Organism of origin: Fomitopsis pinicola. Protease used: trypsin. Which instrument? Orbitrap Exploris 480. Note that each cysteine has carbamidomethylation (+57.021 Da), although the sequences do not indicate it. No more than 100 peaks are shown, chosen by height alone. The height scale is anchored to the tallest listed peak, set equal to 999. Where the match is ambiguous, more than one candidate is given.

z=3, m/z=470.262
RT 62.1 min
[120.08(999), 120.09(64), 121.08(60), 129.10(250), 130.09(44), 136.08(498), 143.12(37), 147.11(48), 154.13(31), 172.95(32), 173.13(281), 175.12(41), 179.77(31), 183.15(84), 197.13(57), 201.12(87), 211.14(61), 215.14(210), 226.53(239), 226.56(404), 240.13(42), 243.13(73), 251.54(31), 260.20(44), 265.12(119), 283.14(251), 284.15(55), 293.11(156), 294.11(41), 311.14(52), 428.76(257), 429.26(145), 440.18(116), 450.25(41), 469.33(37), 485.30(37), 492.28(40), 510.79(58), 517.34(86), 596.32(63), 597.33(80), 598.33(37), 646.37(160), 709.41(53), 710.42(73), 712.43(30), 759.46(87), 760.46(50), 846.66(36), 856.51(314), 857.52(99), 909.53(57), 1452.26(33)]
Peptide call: FYELPLEEKIK (confident, 99%)
Modified residues: none
Calculated monoisotopic mass: 1407.7650 Da
Bond coverage: 8 of 10
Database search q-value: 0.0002
Source protein: Fe2OG dioxygenase domain-containing protein (FOMPIDRAFT_1111223, S8FWI8)
Neutral mass: 1407.764 Da
Stretches of unproven order: F1-Y2, E8-K9
Explained peaks:
ion	m/z
y_1	147.11
y_2	260.20
y_4	517.34
y_5	646.37
y_6	759.46
y_7	856.51
y_7^2	428.76
y_8^2	485.30
b_2	311.14
b_3	440.18
y_1-H2O	129.10
y_1-NH3	130.09
a_2	283.14
LP-CO internal	183.15
LP internal	211.14
EL-CO internal	215.14
EL internal	243.13
YE-CO internal	265.12
YE internal	293.11
PLEEK internal	597.33
F immonium	120.08
Y immonium	136.08
F immonium iso1	121.08
a_2 iso1	284.15
YE internal iso1	294.11
y_7^2 iso1	429.26
PLEEK internal iso1	598.33
y_6 iso1	760.46